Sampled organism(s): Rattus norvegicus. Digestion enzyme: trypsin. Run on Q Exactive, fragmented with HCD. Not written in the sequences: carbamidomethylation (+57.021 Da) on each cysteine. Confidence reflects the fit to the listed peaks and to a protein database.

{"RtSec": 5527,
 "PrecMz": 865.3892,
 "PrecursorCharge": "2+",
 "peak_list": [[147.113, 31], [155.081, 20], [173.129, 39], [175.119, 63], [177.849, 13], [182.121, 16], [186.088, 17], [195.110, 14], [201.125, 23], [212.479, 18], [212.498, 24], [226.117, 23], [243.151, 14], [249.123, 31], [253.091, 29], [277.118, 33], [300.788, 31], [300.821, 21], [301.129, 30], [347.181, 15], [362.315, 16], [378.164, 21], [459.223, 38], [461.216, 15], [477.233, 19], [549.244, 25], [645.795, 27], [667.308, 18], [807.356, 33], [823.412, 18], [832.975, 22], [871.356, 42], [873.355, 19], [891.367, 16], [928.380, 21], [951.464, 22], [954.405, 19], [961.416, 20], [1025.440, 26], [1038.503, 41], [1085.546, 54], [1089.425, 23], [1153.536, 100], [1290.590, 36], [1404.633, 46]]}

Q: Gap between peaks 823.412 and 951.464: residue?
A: Between the peaks lies a gap of 128.052, matching glutamine (Q), for which the residue mass is 128.059.

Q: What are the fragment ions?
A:
1153.536: y9
175.119: y1
1038.503: y8
1290.590: y10
277.118: b2
249.123: a2
645.795: y10++
951.464: y7
823.412: y6

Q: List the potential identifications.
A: FEYHDSQFQEMLR
Match confidence: 99%

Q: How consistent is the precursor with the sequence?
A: The m/z calculates to 865.3856, so the error is +4.2 ppm.

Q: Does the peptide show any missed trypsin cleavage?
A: There are none.